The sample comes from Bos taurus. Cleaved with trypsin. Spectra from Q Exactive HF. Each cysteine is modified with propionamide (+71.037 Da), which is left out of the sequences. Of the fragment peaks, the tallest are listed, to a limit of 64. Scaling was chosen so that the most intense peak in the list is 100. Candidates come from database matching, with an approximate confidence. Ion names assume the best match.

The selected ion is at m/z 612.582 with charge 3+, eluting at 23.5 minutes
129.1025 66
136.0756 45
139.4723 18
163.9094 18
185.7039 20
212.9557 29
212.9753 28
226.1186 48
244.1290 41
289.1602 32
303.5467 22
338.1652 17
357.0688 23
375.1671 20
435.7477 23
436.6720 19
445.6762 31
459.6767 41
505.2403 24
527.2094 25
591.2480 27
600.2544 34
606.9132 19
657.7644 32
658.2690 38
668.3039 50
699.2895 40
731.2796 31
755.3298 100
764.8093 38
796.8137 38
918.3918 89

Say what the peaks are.
289.1602 -> y2, 505.2403 -> y4, 668.3039 -> y5, 755.3298 -> y6, 918.3918 -> y7, 600.2544 -> y10^2, 657.7644 -> y11^2, 731.2796 -> y12^2, 796.8137 -> y13^2, 244.1290 -> b2, 375.1671 -> b3, 459.6767 -> b8^2, 591.2480 -> y10-H2O^2, 699.2895 -> y12-CH4SO^2, 764.8093 -> y13-CH4SO^2, 226.1186 -> b2-H2O, 606.9132 -> precursor-NH3^3, 136.0756 -> immonium Y, 658.2690 -> y11^2 13C

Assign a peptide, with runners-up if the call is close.
DKMM[+15.9949]N[+0.9840]GSHYSYSENR (95%)

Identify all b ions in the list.
b2, b3 and b8.